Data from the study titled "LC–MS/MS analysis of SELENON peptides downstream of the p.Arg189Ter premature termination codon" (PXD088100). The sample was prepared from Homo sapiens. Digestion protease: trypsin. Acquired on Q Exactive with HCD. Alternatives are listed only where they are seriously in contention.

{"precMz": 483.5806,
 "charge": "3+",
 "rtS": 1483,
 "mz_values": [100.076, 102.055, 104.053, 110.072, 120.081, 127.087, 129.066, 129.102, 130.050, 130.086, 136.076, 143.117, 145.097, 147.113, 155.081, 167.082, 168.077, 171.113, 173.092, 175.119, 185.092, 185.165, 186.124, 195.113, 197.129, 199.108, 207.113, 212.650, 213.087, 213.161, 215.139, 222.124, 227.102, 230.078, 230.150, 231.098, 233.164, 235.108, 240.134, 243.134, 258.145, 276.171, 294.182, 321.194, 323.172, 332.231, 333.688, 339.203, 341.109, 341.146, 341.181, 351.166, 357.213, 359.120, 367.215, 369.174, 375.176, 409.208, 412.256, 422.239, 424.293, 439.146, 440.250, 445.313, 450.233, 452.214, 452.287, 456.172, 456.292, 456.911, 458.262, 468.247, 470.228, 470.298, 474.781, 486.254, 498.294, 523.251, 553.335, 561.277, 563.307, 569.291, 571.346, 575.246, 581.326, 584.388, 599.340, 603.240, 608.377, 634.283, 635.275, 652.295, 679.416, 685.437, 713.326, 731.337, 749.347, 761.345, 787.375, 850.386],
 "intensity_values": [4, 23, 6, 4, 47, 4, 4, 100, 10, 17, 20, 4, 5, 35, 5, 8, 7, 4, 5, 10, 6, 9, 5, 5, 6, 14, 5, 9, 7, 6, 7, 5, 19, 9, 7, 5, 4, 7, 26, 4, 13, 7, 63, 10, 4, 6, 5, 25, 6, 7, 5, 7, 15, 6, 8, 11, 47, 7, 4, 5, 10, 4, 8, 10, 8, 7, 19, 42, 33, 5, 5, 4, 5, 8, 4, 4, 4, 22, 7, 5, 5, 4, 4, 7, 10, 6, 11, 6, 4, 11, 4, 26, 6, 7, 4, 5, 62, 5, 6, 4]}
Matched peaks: {"a1": 102.055, "immonium F": 120.081, "y1-18": 129.102, "y1-17": 130.086, "y1": 147.113, "int. TP-28": 171.113, "int. VI-28": 185.165, "int. TP": 199.108, "int. ET-18": 213.087, "int. VI": 213.161, "int. IE-28": 215.139, "int. PE": 227.102, "int. ND": 230.078, "a2": 230.150, "int. ET": 231.098, "b2-18": 240.134, "int. IE": 243.134, "b2": 258.145, "y2-18": 276.171, "y2": 294.182, "b3-18": 339.203, "int. END-18": 341.109, "int. PEN": 341.146, "b3": 357.213, "int. END": 359.120, "y6^2": 375.176, "y3": 409.208, "b4-18": 452.287, "int. PEND": 456.172, "b4": 470.298, "y4": 523.251, "a5": 571.346, "b5-18": 581.326, "b5": 599.340, "int. PENDF": 603.240, "y5-18": 634.283, "y5": 652.295, "y6-18": 731.337, "y6": 749.347}
Potential peptides:
  EKVIETPENDFK	high, 99%
Modified residues: none; Theoretical neutral mass: 1447.7195 Da; Backbone bonds with an ion: 10 of 11; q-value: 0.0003; Protein match: Nuclear speckle splicing regulatory protein 1 (NSRP1, Q9H0G5); Protein positions: 270-281; Taxon: Homo sapiens; Residues whose order the peaks leave open: E1-K2